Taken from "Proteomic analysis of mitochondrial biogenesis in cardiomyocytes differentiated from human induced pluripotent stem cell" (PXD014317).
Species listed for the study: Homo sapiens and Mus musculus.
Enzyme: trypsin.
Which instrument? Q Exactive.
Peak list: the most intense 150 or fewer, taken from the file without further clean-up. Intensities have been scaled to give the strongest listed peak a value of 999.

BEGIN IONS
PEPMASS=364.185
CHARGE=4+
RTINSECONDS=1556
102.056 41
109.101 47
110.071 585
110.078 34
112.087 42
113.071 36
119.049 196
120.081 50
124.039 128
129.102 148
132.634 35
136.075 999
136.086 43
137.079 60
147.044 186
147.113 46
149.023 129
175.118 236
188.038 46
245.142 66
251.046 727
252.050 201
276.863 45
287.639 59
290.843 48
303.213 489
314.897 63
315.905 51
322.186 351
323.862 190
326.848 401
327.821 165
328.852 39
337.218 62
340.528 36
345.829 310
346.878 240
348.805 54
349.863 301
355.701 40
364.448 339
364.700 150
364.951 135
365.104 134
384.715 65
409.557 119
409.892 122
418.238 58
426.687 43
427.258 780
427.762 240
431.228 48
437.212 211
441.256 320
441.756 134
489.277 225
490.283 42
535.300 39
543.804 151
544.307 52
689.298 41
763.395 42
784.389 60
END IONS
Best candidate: YGM[+15.9949]SRPGSIADKR
How sure: confident, 99%
Calculated monoisotopic mass: 1452.7143 Da
Matched intensity: 23%
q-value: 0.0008
Protein match: Large ribosomal subunit protein uL24m (Mrpl24, Q9CQ06)
Protein positions: 21-33
Observed mass: 1452.711 Da
Matched peaks:
112.087: R-NH3 immonium
136.075: Y immonium
137.079: Y immonium iso1
175.118: y1
245.142: y4++
303.213: y2
418.238: y3
426.687: b8++
489.277: y4
490.283: y4 iso1
543.804: y10++
544.307: y10++ iso1